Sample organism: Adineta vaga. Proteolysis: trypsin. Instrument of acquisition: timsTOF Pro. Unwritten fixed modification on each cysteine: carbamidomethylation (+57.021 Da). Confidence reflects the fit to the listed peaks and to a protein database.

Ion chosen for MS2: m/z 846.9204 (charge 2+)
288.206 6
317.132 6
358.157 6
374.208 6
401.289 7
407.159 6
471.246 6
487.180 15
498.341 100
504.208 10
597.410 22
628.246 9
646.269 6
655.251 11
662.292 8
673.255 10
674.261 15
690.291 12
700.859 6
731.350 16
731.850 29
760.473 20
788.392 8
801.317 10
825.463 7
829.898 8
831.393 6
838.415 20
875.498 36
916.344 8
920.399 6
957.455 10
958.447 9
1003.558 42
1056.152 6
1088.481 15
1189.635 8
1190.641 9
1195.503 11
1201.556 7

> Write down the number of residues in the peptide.
Number of residues: 14.

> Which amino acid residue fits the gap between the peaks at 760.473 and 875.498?
The spacing of 115.025 matches aspartate (D), whose residue mass is 115.027.

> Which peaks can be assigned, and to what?
288.206 y2, 401.289 y3, 407.159 internal-QDY, 487.180 b5-NH3, 498.341 y4, 504.208 b5, 597.410 y5, 662.292 a6, 673.255 b6-NH3, 690.291 b6, 700.859 y11-NH3^2+, 760.473 y6, 801.317 b7-NH3, 838.415 p-NH3^2+, 875.498 y7, 916.344 b8-NH3, 1003.558 y8, 1189.635 y9, 1190.641 y9 isotope, 1195.503 b10

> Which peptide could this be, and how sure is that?
#1 STSNNWQDYVPLLR | firm

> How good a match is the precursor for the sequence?
From the calculated m/z, 846.9206, an error of -0.3 ppm follows.

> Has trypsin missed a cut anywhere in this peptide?
Missed sites: 0.

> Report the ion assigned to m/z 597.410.
m/z 597.410 is assigned as y5, that is, the last 5 residues (VPLLR), charge 1+.

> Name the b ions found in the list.
b5, b6 and b10.